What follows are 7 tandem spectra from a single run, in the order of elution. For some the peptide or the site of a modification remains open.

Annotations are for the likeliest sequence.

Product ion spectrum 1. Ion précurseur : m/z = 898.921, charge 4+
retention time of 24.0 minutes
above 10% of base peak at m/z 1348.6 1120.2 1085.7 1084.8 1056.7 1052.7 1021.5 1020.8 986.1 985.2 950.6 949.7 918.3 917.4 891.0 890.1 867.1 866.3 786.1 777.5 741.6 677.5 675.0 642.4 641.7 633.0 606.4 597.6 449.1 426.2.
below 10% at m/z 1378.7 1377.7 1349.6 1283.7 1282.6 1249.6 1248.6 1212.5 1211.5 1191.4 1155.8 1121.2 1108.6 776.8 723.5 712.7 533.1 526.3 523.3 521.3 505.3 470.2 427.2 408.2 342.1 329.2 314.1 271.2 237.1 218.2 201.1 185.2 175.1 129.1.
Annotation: y1-18 129.1, b2 175.1, b4 329.2, b5-18 408.2, b5 426.2, b5+i 427.2, b6-18 505.3, b6 523.3, y10^2 526.3, b14^2 606.4, b16^2 677.5, y23^3 or y6 723.5, y19^2 949.7, y20^2 985.2, y21^2 1020.8, y23^2 1084.8, y11 1108.6, y24^2 1120.2, y25^2 1155.8, b14 1211.5, b14+i 1212.5, b15 1282.6, y14 1377.7, y14+i 1378.7
What it could be:
  SSGPPPPSGSSGSEAAAGAAAPASQHPATGTGAVQTEAM[Oxidation]K at M+1, probability 80%
  SSGPPPPSGSSGSEAAAGAAAPASQ[Deamidated]HPATGTGAVQTEAM[Oxidation]K, probability 5%
Deamidation and a 13C precursor both add about 1 Da.

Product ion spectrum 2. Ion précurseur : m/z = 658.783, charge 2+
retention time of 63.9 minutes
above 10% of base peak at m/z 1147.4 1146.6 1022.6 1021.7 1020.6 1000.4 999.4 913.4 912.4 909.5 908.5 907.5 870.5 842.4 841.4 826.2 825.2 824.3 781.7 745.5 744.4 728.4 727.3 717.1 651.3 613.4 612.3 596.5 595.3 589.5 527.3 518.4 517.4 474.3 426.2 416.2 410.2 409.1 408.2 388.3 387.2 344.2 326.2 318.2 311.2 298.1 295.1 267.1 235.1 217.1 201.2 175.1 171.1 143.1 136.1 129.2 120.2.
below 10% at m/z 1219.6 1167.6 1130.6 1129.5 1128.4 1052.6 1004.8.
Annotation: F immonium 120.2, y1-18 129.2, a2 143.1, b2 171.1, y2 298.1, b3 318.2, b4-18 387.2, y3-18 408.2, y3-17 409.1, y3-17+i 410.2, y3 426.2, y4-17 595.3, y4 612.3, y5 727.3, y5+i 728.4, y6-17 824.3, y6 841.4, y7 912.4, y7+i 913.4, y8 999.4, y8+i 1000.4, y9 1146.6, y9+i 1147.4
What it could be:
  GLFSANDWQC[Trioxidation]K, probability 90%
Molecular formula: C56H81N15O20S; Intensity explained: 49%; Bonds covered: 8 of 10; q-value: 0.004

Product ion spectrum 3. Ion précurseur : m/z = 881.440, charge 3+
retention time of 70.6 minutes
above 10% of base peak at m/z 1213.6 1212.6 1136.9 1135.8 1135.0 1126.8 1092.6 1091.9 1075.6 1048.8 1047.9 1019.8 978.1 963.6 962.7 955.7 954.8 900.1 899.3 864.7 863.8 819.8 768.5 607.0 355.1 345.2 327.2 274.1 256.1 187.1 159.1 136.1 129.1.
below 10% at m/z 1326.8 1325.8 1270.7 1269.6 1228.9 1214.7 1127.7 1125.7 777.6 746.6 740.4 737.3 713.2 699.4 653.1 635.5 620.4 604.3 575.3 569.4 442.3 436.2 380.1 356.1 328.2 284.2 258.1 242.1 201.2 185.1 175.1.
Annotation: a2 159.1, y1 175.1, b2 187.1, b3-18 256.1, b3 274.1, a4 345.2, b4-18 355.1, y4 436.2, b5-18 442.3, b7 604.3, y11^2 607.0, y6 620.4, y13^2 713.2, y14-18^2 768.5, y14^2 777.6, y16^2 863.8, y17^2 899.3, y19^2 1019.8, y20^2 1047.9, y10 1075.6, y21^2 1091.9, y22^2 1135.0, y11 1212.6, y12 1325.8, y12+i 1326.8
What it could be:
  ADSVSSGLQAGDEVIHINEVALSSSR at M+1, probability 35%
  ADSVSSGLQ[Deamidated]AGDEVIHINEVALSSSR, probability 30%

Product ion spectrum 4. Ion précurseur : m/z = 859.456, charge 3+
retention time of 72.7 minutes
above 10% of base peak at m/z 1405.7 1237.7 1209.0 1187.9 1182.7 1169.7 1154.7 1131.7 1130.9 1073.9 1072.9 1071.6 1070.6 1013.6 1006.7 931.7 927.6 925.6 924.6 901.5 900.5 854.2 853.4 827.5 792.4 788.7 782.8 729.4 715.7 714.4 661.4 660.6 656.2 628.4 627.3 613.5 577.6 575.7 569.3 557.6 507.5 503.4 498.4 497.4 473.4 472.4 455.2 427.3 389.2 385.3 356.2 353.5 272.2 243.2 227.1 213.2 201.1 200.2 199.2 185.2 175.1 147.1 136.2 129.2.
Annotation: y1 175.1, a2 185.2, b2 213.2, y2 272.2, y3 385.3, y8^2 507.5, b11^2 613.5, y5 627.3, y6 714.4, y20^3 788.7, y7 827.5, p-18^3 853.4, b16^2 931.7, y8 1013.6, b10 1154.7, y10 1237.7
What it could be:
  VLPSRLECQQALSHWLSNQIPR at M+1, probability 95%
Molecular formula: C113H183N35O32S; Intensity explained: 25%; Bonds covered: 11 of 21; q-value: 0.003

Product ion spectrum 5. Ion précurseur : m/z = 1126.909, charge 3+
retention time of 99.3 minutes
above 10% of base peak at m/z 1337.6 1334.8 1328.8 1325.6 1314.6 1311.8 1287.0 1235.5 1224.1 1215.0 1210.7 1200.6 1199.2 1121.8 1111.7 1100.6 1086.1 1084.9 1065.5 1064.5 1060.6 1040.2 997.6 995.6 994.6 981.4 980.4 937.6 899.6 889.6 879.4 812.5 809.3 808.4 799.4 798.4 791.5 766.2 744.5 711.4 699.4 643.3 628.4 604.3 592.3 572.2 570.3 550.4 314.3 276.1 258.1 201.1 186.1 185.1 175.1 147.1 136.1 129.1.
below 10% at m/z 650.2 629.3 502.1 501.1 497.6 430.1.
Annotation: Y immonium 136.1, y1 175.1, b2 186.1, y5 570.3, y6 699.4, y7 798.4, y18^2 889.6, y9 994.6, y9+i 995.6, b11 1100.6, y12 1311.8
What it could be:
  QGSPNGYAVLLAIQSTPSGPGAEGMPVVEPGLQR at M+1, probability 40%
  QGSPN[Deamidated]GYAVLLAIQSTPSGPGAEGMPVVEPGLQR, probability 35%
Deamidation and a 13C precursor both add about 1 Da.

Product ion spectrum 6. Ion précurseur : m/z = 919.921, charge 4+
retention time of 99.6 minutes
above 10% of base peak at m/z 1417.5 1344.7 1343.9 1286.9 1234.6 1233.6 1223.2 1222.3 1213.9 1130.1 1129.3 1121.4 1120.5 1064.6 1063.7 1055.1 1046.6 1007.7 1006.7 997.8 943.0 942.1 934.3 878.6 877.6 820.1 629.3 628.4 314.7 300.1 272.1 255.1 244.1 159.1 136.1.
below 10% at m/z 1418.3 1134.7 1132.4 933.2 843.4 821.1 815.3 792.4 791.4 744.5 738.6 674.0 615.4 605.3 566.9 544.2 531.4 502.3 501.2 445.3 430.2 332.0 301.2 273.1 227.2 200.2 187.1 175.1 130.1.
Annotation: Y immonium 136.1, W immonium 159.1, y1 175.1, a2 272.1, b2 300.1, y7^2 445.3, y8^2 502.3, y9^2 566.9, y5 605.3, y15^3 628.4, y11^2 674.0, y12^2 738.6, b6 744.5, a7 or y19^3 815.3, y13^2 820.1, b7 843.4, y14^2 877.6, y15-18^2 933.2, y15^2 942.1, y16^2 1006.7, y17-18^2 1055.1, y17^2 1063.7, y18-18^2 or y27-18^3 1120.5, y18^2 1129.3, y9 1132.4, y19^2 1222.3, b10 1233.6, b10+i 1234.6, y21^2 1343.9, y22^2 1417.5
What it could be:
  WILDTDVFNEWMN[Deamidated]EEDYEVDENRKPVSFR, probability 45%
  WILDTDVFN[Deamidated]EWMNEEDYEVDENRKPVSFR, probability 30%
  WILDTDVFNEWMNEEDYEVDENRKPVSFR at M+1, probability 15%

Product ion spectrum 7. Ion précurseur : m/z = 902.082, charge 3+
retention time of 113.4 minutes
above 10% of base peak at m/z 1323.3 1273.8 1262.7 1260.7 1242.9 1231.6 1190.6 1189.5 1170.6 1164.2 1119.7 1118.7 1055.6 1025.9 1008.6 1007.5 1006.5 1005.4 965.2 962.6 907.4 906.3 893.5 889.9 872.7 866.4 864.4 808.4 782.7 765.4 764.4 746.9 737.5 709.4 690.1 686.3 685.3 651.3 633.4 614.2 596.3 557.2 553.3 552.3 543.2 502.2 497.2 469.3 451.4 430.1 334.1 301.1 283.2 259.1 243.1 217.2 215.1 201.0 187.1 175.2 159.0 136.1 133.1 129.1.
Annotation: Y immonium 136.1, a2 159.0, y1 175.2, b2 187.1, b3 334.1, y3 451.4, a4 469.3, b4 497.2, y4 552.3, b5 596.3, y5 651.3, b6 709.4, y6 764.4, y7 893.5, b16^2 906.3, y8 1007.5, y8+i 1008.6, y9 1170.6
What it could be:
  GEFYVIEYAACDATYNEIVTFER at M+1, probability 99%
Molecular formula: C123H175N27O40S; Intensity explained: 30%; Bonds covered: 13 of 22; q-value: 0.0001

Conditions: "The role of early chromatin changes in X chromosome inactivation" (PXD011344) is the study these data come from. Species: Mus musculus. Experimental condition: strain: TX1072 female embryonic stem cell line or derived clone; material: embryonic stem cell nuclear extract; extract: anti-FLAG immunoprecipitation, on-bead digest. The peptides come from proteins digested with trypsin. Instrument used: Orbitrap Fusion. Fragmentation used: HCD. Fragments were measured at unit resolution, so match them within 0.5 m/z.